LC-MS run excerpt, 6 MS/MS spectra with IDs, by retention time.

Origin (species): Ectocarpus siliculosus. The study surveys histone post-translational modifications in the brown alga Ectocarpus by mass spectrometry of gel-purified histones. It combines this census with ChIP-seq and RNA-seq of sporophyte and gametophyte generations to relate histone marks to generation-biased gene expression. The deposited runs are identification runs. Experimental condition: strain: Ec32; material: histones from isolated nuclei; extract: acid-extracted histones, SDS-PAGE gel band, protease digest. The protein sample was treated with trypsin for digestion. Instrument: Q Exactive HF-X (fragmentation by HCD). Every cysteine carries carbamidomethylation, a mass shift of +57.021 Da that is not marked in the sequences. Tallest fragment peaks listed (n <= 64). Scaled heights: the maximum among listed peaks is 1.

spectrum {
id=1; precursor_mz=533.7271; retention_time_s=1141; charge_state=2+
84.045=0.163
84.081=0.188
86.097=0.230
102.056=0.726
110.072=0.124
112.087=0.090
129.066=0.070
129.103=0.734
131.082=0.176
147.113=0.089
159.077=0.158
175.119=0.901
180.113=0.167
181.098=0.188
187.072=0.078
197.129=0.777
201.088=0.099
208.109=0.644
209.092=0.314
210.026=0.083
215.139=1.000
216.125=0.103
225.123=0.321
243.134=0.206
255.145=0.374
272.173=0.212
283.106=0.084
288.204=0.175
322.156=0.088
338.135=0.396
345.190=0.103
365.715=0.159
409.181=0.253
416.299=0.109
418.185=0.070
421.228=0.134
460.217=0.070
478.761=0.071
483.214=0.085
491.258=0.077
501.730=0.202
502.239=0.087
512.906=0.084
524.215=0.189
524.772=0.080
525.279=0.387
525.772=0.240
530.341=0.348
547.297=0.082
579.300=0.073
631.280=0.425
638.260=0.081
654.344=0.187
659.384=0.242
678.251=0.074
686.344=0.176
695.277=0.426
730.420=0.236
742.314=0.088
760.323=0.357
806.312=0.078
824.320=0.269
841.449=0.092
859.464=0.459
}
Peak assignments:
175.119 → y1 +R
322.156 → y2 +M(ox)
409.181 → y3 +S
524.215 → y4 +D
638.260 → y5 +N
695.277 → y6 +G
824.320 → y7 +E
243.134 → b2 +EL
345.190 → y3-CH4SO
460.217 → y4-CH4SO
631.280 → y6-CH4SO
678.251 → y6-NH3
760.323 → y7-CH4SO
806.312 → y7-H2O
225.123 → b2-H2O
102.056 → a1
215.139 → a2
501.730 → precursor-CH4SO++
84.045 → Imm-E-H2O
86.097 → Imm-L/I
112.087 → Imm-R-NH3
Rank 1: ELEGNDSM(ox)R 99%

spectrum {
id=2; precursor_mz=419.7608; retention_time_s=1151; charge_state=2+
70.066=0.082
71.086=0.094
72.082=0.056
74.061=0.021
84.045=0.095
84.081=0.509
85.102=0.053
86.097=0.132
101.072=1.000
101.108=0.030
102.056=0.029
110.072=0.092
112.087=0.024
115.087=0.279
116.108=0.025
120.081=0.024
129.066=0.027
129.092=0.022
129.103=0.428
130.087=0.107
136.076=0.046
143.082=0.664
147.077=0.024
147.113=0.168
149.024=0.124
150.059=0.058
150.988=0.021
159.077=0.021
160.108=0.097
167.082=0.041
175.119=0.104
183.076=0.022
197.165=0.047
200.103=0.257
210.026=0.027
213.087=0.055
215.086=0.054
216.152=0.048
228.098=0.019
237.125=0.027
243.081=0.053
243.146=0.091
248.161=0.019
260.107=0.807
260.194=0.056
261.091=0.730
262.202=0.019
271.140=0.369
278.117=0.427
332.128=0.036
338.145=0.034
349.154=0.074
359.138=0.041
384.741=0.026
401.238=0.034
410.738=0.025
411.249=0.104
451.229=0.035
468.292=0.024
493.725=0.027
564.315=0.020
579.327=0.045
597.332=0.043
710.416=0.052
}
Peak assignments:
147.113 → y1 +K
260.194 → y2 +L
468.292 → y4 +AH
597.332 → y5 +E
710.416 → y6 +L
579.327 → b5
129.103 → y1-H2O
130.087 → y1-NH3
101.108 → a1
411.249 → precursor-NH3++
84.045 → Imm-E-H2O
84.081 → Imm-K-NH3
86.097 → Imm-L/I
102.056 → Imm-E
110.072 → Imm-H
Rank 1: KLEAHLK 90%

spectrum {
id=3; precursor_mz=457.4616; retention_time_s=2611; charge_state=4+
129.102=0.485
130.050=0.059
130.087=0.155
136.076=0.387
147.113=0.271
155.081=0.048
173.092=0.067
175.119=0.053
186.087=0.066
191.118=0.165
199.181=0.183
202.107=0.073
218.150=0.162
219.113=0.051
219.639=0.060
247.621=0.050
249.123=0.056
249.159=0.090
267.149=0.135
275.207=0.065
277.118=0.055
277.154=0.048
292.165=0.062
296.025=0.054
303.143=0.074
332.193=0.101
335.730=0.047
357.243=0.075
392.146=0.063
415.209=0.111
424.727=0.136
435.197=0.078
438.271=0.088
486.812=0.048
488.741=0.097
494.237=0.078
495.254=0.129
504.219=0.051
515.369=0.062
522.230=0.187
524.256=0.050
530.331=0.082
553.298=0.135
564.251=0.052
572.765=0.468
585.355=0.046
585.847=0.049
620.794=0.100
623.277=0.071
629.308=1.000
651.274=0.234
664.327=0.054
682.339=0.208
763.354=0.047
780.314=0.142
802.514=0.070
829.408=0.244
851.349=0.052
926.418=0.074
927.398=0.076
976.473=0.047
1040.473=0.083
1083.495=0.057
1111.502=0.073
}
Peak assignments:
147.113 → y1 +K
275.207 → y2 +K
438.271 → y3 +Y
219.639 → y3++
553.298 → y4 +D
277.154 → y4++
682.339 → y5 +E
829.408 → y6 +F
415.209 → y6++
976.473 → y7 +F
488.741 → y7++
524.256 → y8++ +A
435.197 → b3 +YRD
522.230 → b4 +S
651.274 → b5 +E
780.314 → b6 +E
851.349 → b7 +A
129.102 → y1-H2O
130.087 → y1-NH3
664.327 → y5-H2O
303.143 → b2-NH3
504.219 → b4-H2O
564.251 → b9-H2O++
494.237 → a4
623.277 → a5
392.146 → internal FED
136.076 → Imm-Y
Rank 1: YRDSEEAFFEDYKK 99%

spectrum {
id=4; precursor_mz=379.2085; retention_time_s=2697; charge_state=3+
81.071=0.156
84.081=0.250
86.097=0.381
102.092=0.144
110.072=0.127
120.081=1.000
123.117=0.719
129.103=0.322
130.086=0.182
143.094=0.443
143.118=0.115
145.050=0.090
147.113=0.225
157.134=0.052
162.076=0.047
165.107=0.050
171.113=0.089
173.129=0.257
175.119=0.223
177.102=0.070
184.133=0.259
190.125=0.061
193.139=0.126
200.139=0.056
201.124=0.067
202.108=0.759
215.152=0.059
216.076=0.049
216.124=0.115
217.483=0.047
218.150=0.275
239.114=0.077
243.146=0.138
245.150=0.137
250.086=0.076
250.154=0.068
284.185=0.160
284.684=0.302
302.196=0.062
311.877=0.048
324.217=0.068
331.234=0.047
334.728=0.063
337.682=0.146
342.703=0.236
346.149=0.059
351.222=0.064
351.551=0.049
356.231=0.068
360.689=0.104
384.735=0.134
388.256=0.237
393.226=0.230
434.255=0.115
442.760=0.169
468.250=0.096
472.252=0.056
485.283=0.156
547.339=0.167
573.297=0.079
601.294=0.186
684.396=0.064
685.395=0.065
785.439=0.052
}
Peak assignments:
147.113 → y1 +K
218.150 → y2 +A
331.234 → y3 +L
388.256 → y4 +G
468.250 → y8++
201.124 → b2 +SL
472.252 → b4 +RD
601.294 → b5 +E
129.103 → y1-H2O
130.086 → y1-NH3
200.139 → y2-H2O
173.129 → a2
573.297 → a5
84.081 → Imm-K-NH3
86.097 → Imm-L/I
120.081 → Imm-F
Rank 1: SLRDEFGLAK 99%
Apparently also in the isolation window: NKIAGFVTHLMKR/4 at m/z 379.47, with y1 175.119, b2 243.146, b3 356.231, y3 434.255, y4 547.339, y5 684.396

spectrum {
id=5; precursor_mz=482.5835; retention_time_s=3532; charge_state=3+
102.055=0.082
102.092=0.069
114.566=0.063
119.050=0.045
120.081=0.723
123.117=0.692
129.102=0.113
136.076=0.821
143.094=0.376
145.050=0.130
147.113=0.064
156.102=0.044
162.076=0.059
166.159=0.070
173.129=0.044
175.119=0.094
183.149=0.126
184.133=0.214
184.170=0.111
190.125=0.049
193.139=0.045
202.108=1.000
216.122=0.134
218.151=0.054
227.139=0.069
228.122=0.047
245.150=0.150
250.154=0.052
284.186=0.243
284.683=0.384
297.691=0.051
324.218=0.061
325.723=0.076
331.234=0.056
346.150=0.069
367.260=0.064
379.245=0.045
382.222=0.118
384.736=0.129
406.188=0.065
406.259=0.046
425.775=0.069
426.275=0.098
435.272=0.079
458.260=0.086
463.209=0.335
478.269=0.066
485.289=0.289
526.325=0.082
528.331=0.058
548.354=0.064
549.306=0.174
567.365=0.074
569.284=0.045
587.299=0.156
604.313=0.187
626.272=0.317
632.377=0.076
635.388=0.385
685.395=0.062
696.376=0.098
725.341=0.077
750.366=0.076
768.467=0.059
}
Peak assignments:
147.113 → y1 +K
218.151 → y2 +A
331.234 → y3 +L
478.269 → y4 +M(ox)
549.306 → y5 +A
696.376 → y6 +F
458.260 → b4
587.299 → b5 +E
750.366 → b6 +Y
129.102 → y1-H2O
632.377 → y6-CH4SO
102.055 → Imm-E
120.081 → Imm-F
136.076 → Imm-Y
Rank 1: KSEIEYFAM(ox)LAK 99%

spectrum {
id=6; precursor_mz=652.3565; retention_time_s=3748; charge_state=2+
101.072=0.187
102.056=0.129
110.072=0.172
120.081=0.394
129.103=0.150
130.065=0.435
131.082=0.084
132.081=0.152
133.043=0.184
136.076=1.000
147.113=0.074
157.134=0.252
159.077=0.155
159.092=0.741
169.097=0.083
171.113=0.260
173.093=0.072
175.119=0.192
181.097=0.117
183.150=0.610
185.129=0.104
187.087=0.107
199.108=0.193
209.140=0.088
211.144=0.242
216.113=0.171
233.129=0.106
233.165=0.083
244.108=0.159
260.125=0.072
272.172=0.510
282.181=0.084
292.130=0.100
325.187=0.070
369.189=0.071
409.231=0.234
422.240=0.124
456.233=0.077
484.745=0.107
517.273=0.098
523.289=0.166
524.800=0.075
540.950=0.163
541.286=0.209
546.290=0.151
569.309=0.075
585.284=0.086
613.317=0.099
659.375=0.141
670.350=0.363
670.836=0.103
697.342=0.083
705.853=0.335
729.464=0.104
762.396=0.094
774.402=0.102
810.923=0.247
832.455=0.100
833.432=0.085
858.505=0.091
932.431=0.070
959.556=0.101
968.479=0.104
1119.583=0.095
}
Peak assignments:
175.119 → y1 +R
729.464 → y7
858.505 → y8 +E
959.556 → y9 +T
1119.583 → y10 +C
185.129 → b2 +AI
157.134 → a2
102.056 → Imm-E
133.043 → Imm-C(cam)
Rank 1: AICTESGLLALR 90%